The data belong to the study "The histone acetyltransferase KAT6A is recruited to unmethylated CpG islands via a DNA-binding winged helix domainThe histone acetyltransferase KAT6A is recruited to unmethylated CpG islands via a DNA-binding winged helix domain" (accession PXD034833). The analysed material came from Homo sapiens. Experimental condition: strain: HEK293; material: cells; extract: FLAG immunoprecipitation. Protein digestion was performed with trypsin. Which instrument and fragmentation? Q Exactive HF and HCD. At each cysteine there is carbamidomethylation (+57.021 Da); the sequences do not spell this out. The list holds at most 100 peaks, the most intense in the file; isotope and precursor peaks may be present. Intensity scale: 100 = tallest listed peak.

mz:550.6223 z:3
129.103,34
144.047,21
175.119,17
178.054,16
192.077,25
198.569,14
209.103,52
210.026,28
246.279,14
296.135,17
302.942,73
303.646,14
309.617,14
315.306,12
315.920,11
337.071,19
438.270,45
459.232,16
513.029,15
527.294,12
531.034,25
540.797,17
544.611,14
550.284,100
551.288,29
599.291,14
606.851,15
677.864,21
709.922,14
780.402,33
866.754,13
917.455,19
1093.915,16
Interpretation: AHSPALGVHSFSGVQR
Confidence: good
Modified residues: none; Theoretical neutral mass: 1648.8434 Da; Bond coverage: 5 of 15; Taxon: Homo sapiens; Precursor neutral mass: 1648.845 Da; Residues the ladder does not order: A1-H2, P4-V8, S10-Q15
What each peak is:
y1+: 175.119
b2+: 209.103
b3+: 296.135
int PALGV: 438.270
y8++: 459.232
y13++: 677.864
y7+: 780.402
y8+: 917.455